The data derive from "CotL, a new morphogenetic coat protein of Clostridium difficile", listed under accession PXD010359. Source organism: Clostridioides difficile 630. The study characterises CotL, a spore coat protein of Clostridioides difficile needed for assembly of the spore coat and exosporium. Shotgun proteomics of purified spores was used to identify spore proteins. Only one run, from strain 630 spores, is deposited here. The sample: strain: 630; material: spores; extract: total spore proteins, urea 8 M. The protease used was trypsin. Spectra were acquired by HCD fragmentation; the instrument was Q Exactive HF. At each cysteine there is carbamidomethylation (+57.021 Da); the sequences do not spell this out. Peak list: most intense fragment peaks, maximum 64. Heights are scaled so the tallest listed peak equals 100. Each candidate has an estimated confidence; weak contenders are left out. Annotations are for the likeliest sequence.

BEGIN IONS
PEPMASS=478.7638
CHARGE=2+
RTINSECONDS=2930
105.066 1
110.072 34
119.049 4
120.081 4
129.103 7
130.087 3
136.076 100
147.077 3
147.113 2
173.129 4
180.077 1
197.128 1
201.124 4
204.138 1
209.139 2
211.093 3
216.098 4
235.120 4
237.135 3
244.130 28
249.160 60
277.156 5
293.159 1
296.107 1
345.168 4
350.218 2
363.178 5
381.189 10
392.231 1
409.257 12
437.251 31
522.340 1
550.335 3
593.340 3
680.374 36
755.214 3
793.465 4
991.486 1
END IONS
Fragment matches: imm Y at 136.076; a2 at 249.160; y6 at 680.374; imm H at 110.072; internal SLVH at 437.251; y2 at 244.130; y3 at 381.189; y3-H2O at 363.178; b2 at 277.156; internal HP at 235.120; y7 at 793.465; internal IS-CO at 173.129; internal IS at 201.124; y1 at 147.077; y5 at 593.340; internal VH at 237.135; internal LVH at 350.218; internal VH-CO at 209.139
Match: YISLVHPQ 99%
Theoretical neutral mass: 955.5127 Da; Precursor mass error: +0.3 ppm; Intensity explained: 86%; Bond coverage: 6 of 7; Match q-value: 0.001; Protein match: (R)-2-hydroxyisocaproyl-CoA dehydratase beta subunit (hadC, Q5U923); Residues: 118-125; Protein's organism: Clostridioides difficile; Peptide ends: one end was not made by the enzyme; Order taken from the database: L4-V5